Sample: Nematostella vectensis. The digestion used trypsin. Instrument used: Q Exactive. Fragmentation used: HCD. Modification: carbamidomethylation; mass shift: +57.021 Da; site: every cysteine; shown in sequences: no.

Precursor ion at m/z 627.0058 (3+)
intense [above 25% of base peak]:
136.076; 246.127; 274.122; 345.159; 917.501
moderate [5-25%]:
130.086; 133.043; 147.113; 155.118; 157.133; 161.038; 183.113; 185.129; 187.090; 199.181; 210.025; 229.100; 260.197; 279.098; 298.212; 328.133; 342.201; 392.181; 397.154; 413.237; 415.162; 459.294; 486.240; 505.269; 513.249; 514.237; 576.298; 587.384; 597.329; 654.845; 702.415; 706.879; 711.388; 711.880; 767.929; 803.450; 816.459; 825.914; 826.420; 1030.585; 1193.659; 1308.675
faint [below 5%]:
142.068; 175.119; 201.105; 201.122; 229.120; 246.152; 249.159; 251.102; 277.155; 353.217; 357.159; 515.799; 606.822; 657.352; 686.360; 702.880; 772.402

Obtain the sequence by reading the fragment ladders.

Charge 3+ and m/z 627.0058 put the neutral mass of the precursor at 1877.996 Da.

y ions: C-terminus first, starting mass water plus a proton (19.018):
y1 147.113: +128.095 = K
y2 260.197: +113.084 = L/I
y4 459.294: +199.097 = tentatively A + Q, order unknown
y5 587.384: +128.090 = K
y6 702.415: +115.031 = a mass that would fit D
y7 816.459: +114.044 = N
y8 917.501: +101.042 = T
y9 1030.585: +113.084 = L/I
y10 1193.659: +163.074 = Y
y11 1308.675: +115.016 = D
Step from the last y ion to MH+: 570.33 = an open gap

The b ions, taken from the N-terminus, build up from a proton (1.007):
b2 274.122: +273.115 = tentatively C(+57.02) + L/I, or S + W, order unknown
b3 345.159: +71.037 = A
b? 686.360: +341.201 = an open gap

b 345.159 plus y 1308.675 differs from the neutral mass plus two protons by 226.18 = a mass that would fit L/I + L/I

Reading, N- to C-terminus: <273.115>A<226.18>DYLTN<115.031>K<199.097>LK (unresolved stretches are given as masses). Leu and Ile weigh the same, so both are written L.

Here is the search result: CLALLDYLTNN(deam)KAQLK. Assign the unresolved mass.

273.115: C(cam)L, 273.115 by calculation
226.18: LL, 226.168 by calculation
115.031: N(deam), 115.027 by calculation
199.097: AQ, 199.096 by calculation
The whole peptide comes to 1877.992 Da, against 1877.996 measured.

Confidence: 95%
Peaks accounted for: y1-NH3 (130.086), a1 (133.043), Imm-Y (136.076), y1 (147.113), int LA-CO (157.133), int LA (185.129), int LD-CO (201.122), int LD (229.120), a2 (246.127), int YL-CO (249.159), int DY-CO (251.102), y2 (260.197), b2 (274.122), int YL (277.155), int DY (279.098), int LAL (298.212), int LLD (342.201), b3 (345.159), int LDY (392.181), int ALLD (413.237), y4 (459.294), int LLDY (505.269), y9++ (515.799), y5 (587.384), y10++ (597.329), y11++ (654.845), b6 (686.360), y6 (702.415), y12-NH3++ (702.880), y12++ (711.388), y13++ (767.929), y14++ (803.450), y7 (816.459), y8 (917.501), y9 (1030.585), y10 (1193.659), y11 (1308.675)